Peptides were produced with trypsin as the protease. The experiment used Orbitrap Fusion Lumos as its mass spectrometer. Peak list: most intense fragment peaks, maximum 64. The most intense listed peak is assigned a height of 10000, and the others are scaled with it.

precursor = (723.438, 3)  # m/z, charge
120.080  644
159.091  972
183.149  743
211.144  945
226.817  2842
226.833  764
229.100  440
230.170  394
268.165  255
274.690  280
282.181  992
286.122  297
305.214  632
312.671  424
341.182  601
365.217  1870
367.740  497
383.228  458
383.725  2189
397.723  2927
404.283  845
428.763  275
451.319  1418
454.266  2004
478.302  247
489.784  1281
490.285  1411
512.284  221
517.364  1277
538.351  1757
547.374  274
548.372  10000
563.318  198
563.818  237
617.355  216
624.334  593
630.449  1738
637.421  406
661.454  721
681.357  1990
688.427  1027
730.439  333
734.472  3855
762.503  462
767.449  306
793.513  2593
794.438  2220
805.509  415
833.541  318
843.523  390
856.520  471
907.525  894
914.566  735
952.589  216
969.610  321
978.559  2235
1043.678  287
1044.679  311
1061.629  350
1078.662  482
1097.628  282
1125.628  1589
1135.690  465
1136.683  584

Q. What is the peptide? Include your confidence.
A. (+304.21)-TAM(+15.99)GILAFPLATLPK(+304.21)
ID confidence: 0.99

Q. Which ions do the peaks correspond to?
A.
m/z 548.372: y2
m/z 978.559: b7
m/z 794.438: b5
m/z 681.357: b4
m/z 1125.628: b8
m/z 451.319: y1
m/z 282.181: internal-PLA
m/z 907.525: b6
m/z 914.566: b7-CH4SO
m/z 661.454: y3
m/z 120.080: imm F
m/z 305.214: intact tag
m/z 624.334: b3
m/z 762.503: y4
m/z 383.228: internal-PLAT
m/z 843.523: b6-CH4SO
m/z 1061.629: b8-CH4SO
m/z 730.439: b5-CH4SO
m/z 833.541: y5
m/z 1044.679: y7 13C
m/z 1043.678: y7
m/z 1097.628: a8
m/z 274.690: y2 2+
m/z 617.355: b4-CH4SO

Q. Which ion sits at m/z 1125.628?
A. m/z 1125.628 corresponds to b8, i.e. the first 8 residues (TAMGILAF), charge 1+.